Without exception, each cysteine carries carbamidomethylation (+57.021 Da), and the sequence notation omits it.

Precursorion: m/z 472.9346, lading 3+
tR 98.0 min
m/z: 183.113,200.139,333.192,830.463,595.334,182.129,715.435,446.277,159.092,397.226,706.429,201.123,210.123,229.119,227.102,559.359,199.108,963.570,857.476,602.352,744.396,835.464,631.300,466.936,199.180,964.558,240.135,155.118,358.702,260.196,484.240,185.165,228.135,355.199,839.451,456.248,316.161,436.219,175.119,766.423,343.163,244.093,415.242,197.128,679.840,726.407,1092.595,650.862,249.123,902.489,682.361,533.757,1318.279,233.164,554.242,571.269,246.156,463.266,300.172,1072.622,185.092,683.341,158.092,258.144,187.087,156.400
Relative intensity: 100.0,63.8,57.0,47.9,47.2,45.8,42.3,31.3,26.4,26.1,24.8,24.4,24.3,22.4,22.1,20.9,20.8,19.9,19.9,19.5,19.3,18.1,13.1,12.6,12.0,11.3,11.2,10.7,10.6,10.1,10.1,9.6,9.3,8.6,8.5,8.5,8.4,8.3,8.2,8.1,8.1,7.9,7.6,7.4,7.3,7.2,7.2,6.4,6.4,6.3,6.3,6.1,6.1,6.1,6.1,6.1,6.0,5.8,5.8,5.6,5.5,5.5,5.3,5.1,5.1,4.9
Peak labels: 333.192: y2 | 446.277: y3 | 559.359: y4 | 706.429: y5 | 835.464: y6 | 963.570: y7 | 1092.595: y8 | 595.334: y9 2+ | 397.226: y9 3+ | 228.135: b2 | 316.161: y2-NH3 | 210.123: b2-H2O | 436.219: b4-H2O | 200.139: a2 | 466.936: prec-H2O 3+ | 355.199: int PEK | 484.240: int PEKE | 744.396: int PEKEFI | 159.092: immonium W
Candidates: {"QVPEKEFIIWK": "99%"}
Formula: C69H105N15O17 | Monoisotopic mass: 1415.7813 Da | Error: +0.5 ppm | Backbone bonds with an ion: 8 of 10 | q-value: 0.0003 | Order not fixed by the main ion series: Q1-V2, W10-K11

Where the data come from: The sample analysed here came from Aquifex aeolicus. Conditions of this sample: strain: VF5; material: cells; medium: SME mineral medium with H2/CO2 and thiosulfate; time: late exponential phase; extract: soluble fraction. Protease used: trypsin. The measurements used Q Exactive as the mass spectrometer and HCD for fragmentation.